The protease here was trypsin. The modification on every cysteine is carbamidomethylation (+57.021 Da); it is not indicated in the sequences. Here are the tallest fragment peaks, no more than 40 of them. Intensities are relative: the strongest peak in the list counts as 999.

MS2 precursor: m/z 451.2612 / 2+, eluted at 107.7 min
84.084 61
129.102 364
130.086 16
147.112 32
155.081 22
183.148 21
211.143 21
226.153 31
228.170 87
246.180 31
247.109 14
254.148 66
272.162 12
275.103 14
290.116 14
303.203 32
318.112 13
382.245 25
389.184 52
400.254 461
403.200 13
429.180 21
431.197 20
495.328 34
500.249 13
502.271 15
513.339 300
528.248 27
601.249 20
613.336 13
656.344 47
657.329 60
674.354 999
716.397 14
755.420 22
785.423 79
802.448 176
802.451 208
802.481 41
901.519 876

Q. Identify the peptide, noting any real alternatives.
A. MVGTLPGVK
Probability correct: 0.90
Could also be: VMGTLPGVK 0.05
These differ by one swap of neighbours.

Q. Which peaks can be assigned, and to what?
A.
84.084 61 ?
129.102 364 y1-18
130.086 16 y1-17
147.112 32 y1
155.081 22 ?
183.148 21 ?
211.143 21 ?
226.153 31 ?
228.170 87 y2-18
246.180 31 y2
247.109 14 ?
254.148 66 PGV internal
272.162 12 GTL internal
275.103 14 ?
290.116 14 ?
303.203 32 y3
318.112 13 ?
382.245 25 y4-18
389.184 52 b4
400.254 461 y4
403.200 13 ?
429.180 21 ?
431.197 20 ?
495.328 34 ?
500.249 13 ?
502.271 15 b5
513.339 300 y5
528.248 27 ?
601.249 20 ?
613.336 13 ?
656.344 47 b7
657.329 60 ?
674.354 999 ?
716.397 14 ?
755.420 22 b8
785.423 79 ?
802.448 176 ?
802.451 208 ?
802.481 41 ?
901.519 876 parent

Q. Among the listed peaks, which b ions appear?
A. b4, b5, b7 and b8.

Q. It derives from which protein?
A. Outer membrane protein (HPATCC43504_01278, A0AAD1DBL1, Helicobacter pylori), residues 276 to 284.

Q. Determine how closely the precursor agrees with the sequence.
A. Error -2.7 ppm vs. calculated m/z 451.2624.